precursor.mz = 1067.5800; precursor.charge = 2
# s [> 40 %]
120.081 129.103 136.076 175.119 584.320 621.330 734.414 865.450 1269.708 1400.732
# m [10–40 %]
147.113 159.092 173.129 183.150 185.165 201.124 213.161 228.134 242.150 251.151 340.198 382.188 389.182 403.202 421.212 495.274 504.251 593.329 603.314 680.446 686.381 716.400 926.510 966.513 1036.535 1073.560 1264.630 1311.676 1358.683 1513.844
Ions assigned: 340.198 y3 | 584.320 y5 | 926.510 y9 | 1073.560 y10 | 1269.708 y12 | 1400.732 y13 | 1513.844 y14 | 421.212 b3 | 621.330 b5 | 734.414 b6 | 865.450 b7 | 966.513 b17^2+ | 403.202 b3-H2O | 504.251 b4-H2O | 603.314 b5-H2O | 716.400 b6-H2O | 593.329 a5 | 173.129 int TV-CO | 185.165 int VI-CO | 201.124 int TV | 213.161 int VI | 242.150 int GIA | 251.151 int HI | 382.188 int PFH | 495.274 int PFHI | 120.081 Imm-F | 136.076 Imm-Y
Proposed peptides:
* KYETVIMPVFGIATPFHIA (confidence 90%)
Modified residues: none; Chemical formula: C103H156N22O25S; Calculated mass: 2133.1333 Da; Bond coverage: 9 of 18; Source protein: FACT complex subunit SPT16 (SUPT16H, Q9Y5B9); Organism: Homo sapiens; Residues whose order the peaks leave open: K1-E3, T4-V5, P8-V9, G11-T14, P15-F16, I18-A19

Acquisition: Taxon: Homo sapiens. Sample conditions: run type: fraction series; strain: HEK293; material: cells; dose: 250 µg peptide; fraction: 06. The experiment used HCD for fragmentation.